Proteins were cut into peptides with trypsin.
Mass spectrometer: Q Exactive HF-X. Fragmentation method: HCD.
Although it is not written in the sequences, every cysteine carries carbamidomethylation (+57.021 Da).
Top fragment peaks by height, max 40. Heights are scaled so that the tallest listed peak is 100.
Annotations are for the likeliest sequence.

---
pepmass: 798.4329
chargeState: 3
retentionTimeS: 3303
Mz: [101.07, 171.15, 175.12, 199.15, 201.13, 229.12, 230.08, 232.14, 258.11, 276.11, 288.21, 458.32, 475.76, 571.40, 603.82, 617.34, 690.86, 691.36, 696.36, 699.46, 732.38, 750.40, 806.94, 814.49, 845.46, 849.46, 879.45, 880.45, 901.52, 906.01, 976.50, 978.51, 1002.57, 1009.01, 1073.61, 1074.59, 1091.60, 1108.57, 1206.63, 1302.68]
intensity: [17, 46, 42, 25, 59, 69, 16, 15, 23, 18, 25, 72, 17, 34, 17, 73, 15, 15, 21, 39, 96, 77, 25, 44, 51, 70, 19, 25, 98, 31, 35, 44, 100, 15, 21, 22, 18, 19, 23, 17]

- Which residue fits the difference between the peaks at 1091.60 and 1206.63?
  The separation is 115.03, consistent with aspartate (D) at residue mass 115.03.

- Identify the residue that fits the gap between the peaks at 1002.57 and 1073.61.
  The match is alanine (A): gap 71.04, residue mass 71.04.

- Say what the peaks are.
  175.12,y1 +R
288.21,y2 +I
458.32,y4 +GL
571.40,y5 +L
699.46,y6 +Q
814.49,y7 +D
901.52,y8 +S
1002.57,y9 +T
1073.61,y10 +A
1302.68,y12 +DN
229.12,b2 +VE
879.45,b8
978.51,b9 +V
1091.60,b10 +L
1206.63,b11 +D
603.82,b11^2
696.36,b13^2 +NA
201.13,a2
230.08,int(DN)
101.07,imm. Q

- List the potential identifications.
  VETNAIHNVLDNATSDQLGLIR, probability 0.99